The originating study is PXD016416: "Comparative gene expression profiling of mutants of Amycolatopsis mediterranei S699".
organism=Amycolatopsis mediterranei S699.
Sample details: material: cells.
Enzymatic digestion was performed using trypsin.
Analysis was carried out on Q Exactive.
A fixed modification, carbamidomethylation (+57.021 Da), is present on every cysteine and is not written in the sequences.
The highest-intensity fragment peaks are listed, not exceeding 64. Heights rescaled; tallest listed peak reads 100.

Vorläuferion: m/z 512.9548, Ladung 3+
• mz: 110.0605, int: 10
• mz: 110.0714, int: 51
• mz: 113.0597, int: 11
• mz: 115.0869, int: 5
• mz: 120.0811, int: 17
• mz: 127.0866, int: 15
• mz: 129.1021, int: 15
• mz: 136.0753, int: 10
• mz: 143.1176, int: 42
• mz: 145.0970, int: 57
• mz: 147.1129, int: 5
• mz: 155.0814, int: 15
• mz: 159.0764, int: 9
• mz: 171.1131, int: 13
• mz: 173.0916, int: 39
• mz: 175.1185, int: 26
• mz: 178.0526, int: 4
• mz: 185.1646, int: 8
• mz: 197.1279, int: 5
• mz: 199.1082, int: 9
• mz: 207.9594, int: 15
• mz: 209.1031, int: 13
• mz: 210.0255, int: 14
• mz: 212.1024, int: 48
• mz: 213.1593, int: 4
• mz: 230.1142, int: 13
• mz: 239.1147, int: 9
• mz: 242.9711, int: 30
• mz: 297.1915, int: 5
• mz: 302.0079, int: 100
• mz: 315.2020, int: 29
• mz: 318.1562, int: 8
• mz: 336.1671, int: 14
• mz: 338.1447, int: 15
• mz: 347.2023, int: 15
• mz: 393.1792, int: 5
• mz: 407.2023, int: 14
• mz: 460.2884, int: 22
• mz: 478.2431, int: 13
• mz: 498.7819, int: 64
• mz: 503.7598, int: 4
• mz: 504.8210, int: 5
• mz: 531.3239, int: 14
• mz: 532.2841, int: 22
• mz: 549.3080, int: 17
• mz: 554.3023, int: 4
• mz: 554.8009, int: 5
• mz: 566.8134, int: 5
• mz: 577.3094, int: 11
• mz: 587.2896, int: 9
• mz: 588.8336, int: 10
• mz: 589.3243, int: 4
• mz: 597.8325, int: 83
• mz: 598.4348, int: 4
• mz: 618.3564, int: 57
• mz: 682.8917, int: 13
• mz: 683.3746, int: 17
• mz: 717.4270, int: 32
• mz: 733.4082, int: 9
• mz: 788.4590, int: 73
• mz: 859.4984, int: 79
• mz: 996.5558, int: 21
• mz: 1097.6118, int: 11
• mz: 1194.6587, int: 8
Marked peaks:
- immonium H, 110.0714
- int GI-CO, 143.1176
- a2, 145.0970
- b2-H2O, 155.0814
- int TG, 159.0764
- int GI, 171.1131
- b2, 173.0916
- y1, 175.1185
- int PT, 199.1082
- int HA, 209.1031
- b3-H2O, 212.1024
- b3, 230.1142
- int TH, 239.1147
- int PTH-H2O, 318.1562
- int PTH, 336.1671
- y3, 347.2023
- int PTHA, 407.2023
- y4, 460.2884
- int PTHAA, 478.2431
- y10++, 498.7819
- y5, 531.3239
- y11++, 549.3080
- int PTHAAV, 577.3094
- y12-NH3++, 589.3243
- y12++, 597.8325
- y6, 618.3564
- y14++, 682.8917
- y7, 717.4270
- y15++, 733.4082
- y8, 788.4590
- y9, 859.4984
- y10, 996.5558
- y11, 1097.6118
- y12, 1194.6587
ID: ATGIPTHAAVSALTAR
Match probability: 0.99
Alternatives: -
Formula: C66H113N21O21
Calculated monoisotopic mass: 1535.8420 Da
Matched intensity: 70%
Backbone bonds with an ion: 14 of 15
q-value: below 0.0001
Protein: Putative UDP-kanosamine synthase oxidoreductase subunit (rifL, Q7BUE1)
Organism: Amycolatopsis mediterranei
Precursor neutral mass: 1535.843 Da
Order taken from the database: T14-A15